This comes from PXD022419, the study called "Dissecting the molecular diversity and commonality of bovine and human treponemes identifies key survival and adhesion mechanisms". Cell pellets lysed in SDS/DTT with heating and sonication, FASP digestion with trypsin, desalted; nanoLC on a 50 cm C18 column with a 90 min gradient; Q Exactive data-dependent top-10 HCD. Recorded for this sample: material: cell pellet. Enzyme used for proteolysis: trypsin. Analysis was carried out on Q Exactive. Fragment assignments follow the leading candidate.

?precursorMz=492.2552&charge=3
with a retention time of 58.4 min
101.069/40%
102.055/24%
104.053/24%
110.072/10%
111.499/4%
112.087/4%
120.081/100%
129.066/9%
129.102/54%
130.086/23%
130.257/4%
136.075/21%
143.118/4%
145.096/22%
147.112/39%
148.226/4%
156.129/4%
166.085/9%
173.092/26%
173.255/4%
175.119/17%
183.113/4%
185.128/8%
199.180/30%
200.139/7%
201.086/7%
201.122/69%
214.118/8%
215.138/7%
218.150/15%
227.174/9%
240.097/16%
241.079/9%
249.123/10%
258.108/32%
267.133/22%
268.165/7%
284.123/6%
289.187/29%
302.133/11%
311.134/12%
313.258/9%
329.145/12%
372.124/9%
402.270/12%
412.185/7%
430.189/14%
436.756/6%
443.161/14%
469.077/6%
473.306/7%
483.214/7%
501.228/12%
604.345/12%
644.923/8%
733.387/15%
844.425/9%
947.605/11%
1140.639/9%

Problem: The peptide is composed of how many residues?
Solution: A total of 14 residues.

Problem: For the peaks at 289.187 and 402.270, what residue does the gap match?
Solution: gap=113.083; residue=leucine or isoleucine (L/I); residue mass=113.084

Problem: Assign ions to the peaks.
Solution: 147.112 is y1 +K; 218.150 is y2 +A; 289.187 is y3 +A; 145.096 is y3^2; 402.270 is y4 +L; 473.306 is y5 +A; 604.345 is y6 +M; 733.387 is y7 +E; 173.092 is b2 +TA; 302.133 is b3 +E; 430.189 is b4 +Q; 501.228 is b5 +A; 129.102 is y1-H2O; 130.086 is y1-NH3; 200.139 is y2-H2O; 201.122 is y2-NH3; 844.425 is y8-NH3; 284.123 is b3-H2O; 412.185 is b4-H2O; 483.214 is b5-H2O; 311.134 is AEQ-H2O internal; 329.145 is AEQ internal; 101.069 is immonium Q; 102.055 is immonium E; 104.053 is immonium M

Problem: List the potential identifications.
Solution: {"TAEQALQEMALAAK": 0.99}

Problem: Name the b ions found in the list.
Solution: b2, b3, b4 and b5.

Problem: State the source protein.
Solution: D-alanyl-D-alanine carboxypeptidase-like core domain-containing protein (HMPREF9195_01706, A0AA87NRB9, Treponema medium), residues 107 to 120.

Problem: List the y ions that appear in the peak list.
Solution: y1, y2, y3, y4, y5, y6 and y7.

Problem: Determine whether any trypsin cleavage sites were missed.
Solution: It has none.